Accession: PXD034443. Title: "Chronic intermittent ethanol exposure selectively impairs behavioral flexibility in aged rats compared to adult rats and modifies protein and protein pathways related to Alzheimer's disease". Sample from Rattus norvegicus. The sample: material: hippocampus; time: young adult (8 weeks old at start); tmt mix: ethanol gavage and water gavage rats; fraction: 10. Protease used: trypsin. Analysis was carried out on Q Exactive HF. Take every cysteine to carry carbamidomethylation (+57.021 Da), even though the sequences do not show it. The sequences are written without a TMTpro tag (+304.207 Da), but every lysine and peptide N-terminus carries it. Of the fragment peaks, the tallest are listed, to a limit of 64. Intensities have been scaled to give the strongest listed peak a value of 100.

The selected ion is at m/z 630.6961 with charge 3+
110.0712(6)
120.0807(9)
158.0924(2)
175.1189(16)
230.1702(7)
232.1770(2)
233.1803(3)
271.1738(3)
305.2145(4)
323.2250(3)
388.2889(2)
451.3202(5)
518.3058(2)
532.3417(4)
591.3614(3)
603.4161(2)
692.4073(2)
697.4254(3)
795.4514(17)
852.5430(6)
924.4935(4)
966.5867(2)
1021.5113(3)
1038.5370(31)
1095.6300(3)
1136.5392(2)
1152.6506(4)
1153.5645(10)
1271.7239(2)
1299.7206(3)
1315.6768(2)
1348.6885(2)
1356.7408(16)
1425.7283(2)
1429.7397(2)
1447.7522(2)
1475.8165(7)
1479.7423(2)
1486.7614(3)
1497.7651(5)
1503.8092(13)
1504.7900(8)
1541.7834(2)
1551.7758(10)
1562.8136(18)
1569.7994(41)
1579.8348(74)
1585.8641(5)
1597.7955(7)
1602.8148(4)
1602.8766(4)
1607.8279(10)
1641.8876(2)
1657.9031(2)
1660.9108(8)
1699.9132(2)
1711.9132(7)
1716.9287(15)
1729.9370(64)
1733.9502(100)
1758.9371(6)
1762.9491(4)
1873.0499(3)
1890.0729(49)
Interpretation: KDNEGFGFVLR
Estimated confidence: high, 99%
PTMs: only the fixed ones | Molecular formula: C74[13C]14H138N18[15N]4O23 | Error: +0.4 ppm | Measured neutral mass: 1889.066 Da
Assignments:
imm F	120.0807
y1-NH3	158.0924
y1	175.1189
y2-NH3	271.1738
cleaved tag	305.2145
y5	591.3614
y7	795.4514
b2	852.5430
y8	924.4935
b3	966.5867
y9-NH3	1021.5113
y9	1038.5370
b4	1095.6300
y10-NH3	1136.5392
b5	1152.6506
y10	1153.5645
a6	1271.7239
b6	1299.7206
b7	1356.7408
a8	1475.8165
b8	1503.8092
b9-NH3	1585.8641
b9	1602.8766
p	1890.0729